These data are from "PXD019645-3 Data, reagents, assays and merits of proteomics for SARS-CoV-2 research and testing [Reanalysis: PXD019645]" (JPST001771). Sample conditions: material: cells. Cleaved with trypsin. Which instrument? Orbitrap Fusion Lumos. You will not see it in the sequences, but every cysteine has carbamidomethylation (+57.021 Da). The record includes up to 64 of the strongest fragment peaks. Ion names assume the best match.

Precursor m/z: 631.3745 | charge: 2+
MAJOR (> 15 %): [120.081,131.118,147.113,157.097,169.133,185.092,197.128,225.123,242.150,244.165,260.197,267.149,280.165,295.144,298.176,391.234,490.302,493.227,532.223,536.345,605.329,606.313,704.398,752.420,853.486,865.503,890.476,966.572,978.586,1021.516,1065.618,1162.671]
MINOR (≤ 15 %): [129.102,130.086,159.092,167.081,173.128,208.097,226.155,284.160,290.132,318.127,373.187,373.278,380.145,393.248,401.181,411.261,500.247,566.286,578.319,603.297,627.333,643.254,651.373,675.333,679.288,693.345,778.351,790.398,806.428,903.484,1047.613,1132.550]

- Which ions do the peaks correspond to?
  y(1)+ +K	147.113
y(2)+ +L	260.197
y(3)+ +I	373.278
y(4)+ +Y	536.345
y(5)+ +D	651.373
y(6)+ +T	752.420
y(7)+ +L	865.503
y(8)+ +L	978.586
y(9)+ +S	1065.618
y(10)+ +P	1162.671
b(2)+ +VP	197.128
b(3)+ +S	284.160
y(1)-H2O+	129.102
y(1)-NH3+	130.086
y(9)-H2O+	1047.613
a(2)+	169.133
internal PSL-H2O	280.165
internal PSL	298.176
internal TDY	380.145
internal PSLL	411.261
internal LTDY	493.227
internal PSLLTD	627.333

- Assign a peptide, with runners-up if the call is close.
  VPSLLTDYILK, 99%

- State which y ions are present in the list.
  y1, y2, y3, y4, y5, y6, y7, y8, y9 and y10.

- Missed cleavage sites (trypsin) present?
  There are none.

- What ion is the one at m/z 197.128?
  The peak at m/z 197.128 comes from b(2)+, that is, the first 2 residues (VP), charge 1+.